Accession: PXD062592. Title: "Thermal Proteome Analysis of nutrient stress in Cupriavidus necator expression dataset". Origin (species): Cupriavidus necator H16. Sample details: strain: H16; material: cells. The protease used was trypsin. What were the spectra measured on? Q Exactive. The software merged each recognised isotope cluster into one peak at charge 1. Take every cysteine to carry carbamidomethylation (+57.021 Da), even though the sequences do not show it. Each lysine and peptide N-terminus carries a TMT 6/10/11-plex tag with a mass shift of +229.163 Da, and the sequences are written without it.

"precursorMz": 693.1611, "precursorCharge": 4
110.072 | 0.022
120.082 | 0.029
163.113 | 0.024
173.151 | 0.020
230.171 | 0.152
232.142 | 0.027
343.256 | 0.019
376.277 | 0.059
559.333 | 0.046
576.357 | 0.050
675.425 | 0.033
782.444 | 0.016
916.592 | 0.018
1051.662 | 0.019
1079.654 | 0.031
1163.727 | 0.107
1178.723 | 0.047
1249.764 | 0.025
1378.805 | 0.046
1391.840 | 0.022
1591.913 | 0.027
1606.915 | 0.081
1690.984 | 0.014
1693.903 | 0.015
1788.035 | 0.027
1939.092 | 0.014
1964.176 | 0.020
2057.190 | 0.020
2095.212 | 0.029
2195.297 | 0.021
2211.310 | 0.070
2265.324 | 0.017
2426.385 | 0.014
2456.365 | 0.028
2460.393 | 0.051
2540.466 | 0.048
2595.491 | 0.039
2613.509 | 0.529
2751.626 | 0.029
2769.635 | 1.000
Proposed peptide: LTDKYVAEIDKMVAEK
P(correct): 0.99
Modified residues: only the fixed ones; Formula: C114[13C]16H217N23[15N]4O35S; Precursor error: -0.6 ppm; Bond coverage: 13 of 15; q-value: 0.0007; Taxon: Cupriavidus necator; Stretches of unproven order: T2-D3, I9-D10
Annotated peaks:
whole tag	230.171
b1	343.256
y1	376.277
b3	559.333
y3	576.357
y4	675.425
b4	916.592
a5	1051.662
b5	1079.654
y6	1163.727
b6	1178.723
b7	1249.764
b8	1378.805
y8	1391.840
y10	1591.913
b10	1606.915
y11	1690.984
b11	1964.176
b12	2095.212
y13	2211.310
b14	2265.324
precursor	2769.635